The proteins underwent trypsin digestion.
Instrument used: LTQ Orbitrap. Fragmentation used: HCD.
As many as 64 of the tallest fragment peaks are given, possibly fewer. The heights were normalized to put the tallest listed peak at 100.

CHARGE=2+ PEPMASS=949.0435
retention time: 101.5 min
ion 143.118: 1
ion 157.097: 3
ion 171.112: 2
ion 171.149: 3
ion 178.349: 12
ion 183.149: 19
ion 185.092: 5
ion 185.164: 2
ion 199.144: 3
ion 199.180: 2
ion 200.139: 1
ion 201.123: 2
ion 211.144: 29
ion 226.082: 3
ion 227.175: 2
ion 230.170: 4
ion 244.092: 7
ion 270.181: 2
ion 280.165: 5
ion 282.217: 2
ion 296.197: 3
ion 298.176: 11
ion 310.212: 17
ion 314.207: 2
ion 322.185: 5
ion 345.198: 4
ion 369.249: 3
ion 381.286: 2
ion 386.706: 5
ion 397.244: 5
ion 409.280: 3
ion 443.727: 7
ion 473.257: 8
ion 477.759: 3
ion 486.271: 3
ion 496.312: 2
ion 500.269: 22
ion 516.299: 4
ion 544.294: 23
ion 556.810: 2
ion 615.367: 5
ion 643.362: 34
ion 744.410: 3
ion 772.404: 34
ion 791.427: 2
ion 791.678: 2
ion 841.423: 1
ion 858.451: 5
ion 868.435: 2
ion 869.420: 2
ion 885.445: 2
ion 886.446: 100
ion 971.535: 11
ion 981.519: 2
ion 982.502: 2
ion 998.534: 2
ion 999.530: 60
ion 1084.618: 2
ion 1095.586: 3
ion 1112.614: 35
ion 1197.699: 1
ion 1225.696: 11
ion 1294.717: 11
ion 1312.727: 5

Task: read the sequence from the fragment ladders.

Converting the precursor at m/z 949.0435 (2+) to neutral mass gives 1896.072 Da.

b series, read from the N-terminus, beginning at a proton (1.007):
b1 345.198: +344.191 = D with the terminal +229.16
b2 473.257: +128.059 = Q
b3 544.294: +71.037 = A
b4 643.362: +99.068 = V
b5 772.404: +129.042 = E
b6 886.446: +114.042 = N
b7 999.530: +113.084 = L/I
b8 1112.614: +113.084 = L/I
b9 1225.696: +113.082 = L/I
b10 1312.727: +87.031 = S
Step from the final b ion to the whole peptide (MH+ - H2O): 566.34 = an unresolved gap

These steps get as far as [+229.1629]-DQAVENLLLS[gap 566.34], leaving the gaps open. L is written for L/I.

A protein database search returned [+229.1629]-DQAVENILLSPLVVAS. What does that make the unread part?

Gap 566.34 -> PLVVAS (566.343)
The whole peptide comes to 1896.077 Da, against 1896.072 measured.

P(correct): 99%
Fragment assignments: {"internal AV-CO": 143.118, "internal SP-CO": 157.097, "internal AV": 171.112, "internal VV-CO": 171.149, "internal PL-CO": 183.149, "internal SP": 185.092, "internal VV": 199.144, "internal IL-CO": 199.180, "internal LS": 201.123, "internal PL": 211.144, "internal EN-H2O": 226.082, "internal IL": 227.175, "cleaved tag": 230.170, "internal EN": 244.092, "internal VVA": 270.181, "internal LSP-H2O": 280.165, "internal LLS-H2O": 296.197, "internal LSP": 298.176, "internal PLV": 310.212, "internal LLS": 314.207, "b1": 345.198, "internal SPLV": 397.244, "internal PLVV": 409.280, "b2": 473.257, "a3": 516.299, "b3": 544.294, "a4": 615.367, "b4": 643.362, "a5": 744.410, "b5": 772.404, "a6": 858.451, "b6-H2O": 868.435, "b6-NH3": 869.420, "b6": 886.446, "a7": 971.535, "b7-H2O": 981.519, "b7-NH3": 982.502, "b7": 999.530, "a8": 1084.618, "b8-NH3": 1095.586, "b8": 1112.614, "a9": 1197.699, "b9": 1225.696, "b10-H2O": 1294.717, "b10": 1312.727}